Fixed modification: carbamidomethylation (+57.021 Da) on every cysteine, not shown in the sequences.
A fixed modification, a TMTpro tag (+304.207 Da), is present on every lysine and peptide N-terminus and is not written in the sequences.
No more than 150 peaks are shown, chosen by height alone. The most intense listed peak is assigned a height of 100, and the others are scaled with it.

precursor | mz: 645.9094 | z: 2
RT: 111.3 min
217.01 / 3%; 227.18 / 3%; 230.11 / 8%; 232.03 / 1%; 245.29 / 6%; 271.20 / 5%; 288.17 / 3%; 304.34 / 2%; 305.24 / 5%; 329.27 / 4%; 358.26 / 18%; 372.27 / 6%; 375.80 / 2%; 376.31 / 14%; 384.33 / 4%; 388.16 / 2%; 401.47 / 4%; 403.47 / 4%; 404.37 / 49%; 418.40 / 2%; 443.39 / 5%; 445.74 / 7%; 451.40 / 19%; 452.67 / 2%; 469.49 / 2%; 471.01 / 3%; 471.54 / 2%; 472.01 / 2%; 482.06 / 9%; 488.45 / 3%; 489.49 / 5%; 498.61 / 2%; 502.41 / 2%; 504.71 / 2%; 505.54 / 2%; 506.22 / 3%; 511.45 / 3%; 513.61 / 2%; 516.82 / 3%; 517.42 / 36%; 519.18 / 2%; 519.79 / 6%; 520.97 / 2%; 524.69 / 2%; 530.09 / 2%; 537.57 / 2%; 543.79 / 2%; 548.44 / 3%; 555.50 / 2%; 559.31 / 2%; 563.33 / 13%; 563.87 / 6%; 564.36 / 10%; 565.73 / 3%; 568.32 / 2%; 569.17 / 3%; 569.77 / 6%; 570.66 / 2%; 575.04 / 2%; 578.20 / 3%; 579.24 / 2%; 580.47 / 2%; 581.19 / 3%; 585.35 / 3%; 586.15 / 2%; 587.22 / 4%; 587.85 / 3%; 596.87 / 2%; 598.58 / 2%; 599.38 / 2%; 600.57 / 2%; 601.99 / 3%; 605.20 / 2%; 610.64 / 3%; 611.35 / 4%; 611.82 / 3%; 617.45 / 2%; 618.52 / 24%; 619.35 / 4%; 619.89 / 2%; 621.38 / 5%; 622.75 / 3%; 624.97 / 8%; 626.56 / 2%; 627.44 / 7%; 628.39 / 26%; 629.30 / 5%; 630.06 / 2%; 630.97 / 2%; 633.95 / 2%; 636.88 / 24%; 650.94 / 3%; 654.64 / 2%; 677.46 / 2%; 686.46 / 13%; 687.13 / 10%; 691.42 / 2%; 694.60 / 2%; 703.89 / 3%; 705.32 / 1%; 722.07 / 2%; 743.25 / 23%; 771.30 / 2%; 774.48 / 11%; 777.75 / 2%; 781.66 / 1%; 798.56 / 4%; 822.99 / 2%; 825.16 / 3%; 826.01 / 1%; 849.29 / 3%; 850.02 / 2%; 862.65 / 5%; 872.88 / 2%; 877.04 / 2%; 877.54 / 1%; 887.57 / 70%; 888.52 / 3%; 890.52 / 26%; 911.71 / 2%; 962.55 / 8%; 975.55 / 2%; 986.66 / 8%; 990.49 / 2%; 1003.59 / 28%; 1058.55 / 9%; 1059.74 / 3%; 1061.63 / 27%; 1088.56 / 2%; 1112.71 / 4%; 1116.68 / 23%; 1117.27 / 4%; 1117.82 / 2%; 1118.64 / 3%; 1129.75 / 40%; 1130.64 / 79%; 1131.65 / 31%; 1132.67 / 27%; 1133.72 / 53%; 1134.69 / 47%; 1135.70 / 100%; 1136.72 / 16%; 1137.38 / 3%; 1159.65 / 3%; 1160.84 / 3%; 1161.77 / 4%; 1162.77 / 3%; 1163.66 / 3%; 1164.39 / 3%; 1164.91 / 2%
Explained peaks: y2 +LR 288.17 | y4 +FL 548.44 | y6 +EP 774.48 | y7 +L 887.57 | b1 +V 404.37 | b2 +L 517.42 | b5 +EPF 890.52 | b6 +L 1003.59 | b7 +L 1116.68 | y2-17 271.20 | a1 376.31 | a3 618.52 | b3-18 or y5-17 628.39 | parent-18(2+) 636.88 | y7 iso1 888.52
Likeliest peptide: VLEPFLLR
Confidence: almost certain
PTMs: only the fixed ones
Theoretical neutral mass: 1289.8032 Da
Species: Mus musculus
Measured neutral mass: 1289.804 Da
Order not fixed by the main ion series: E3-P4

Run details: The analysed material came from Mus musculus. The peptides result from digestion with trypsin. The measurements used Orbitrap Eclipse as the mass spectrometer and CID for fragmentation. Fragment masses are of low resolution, good to about 0.5 m/z.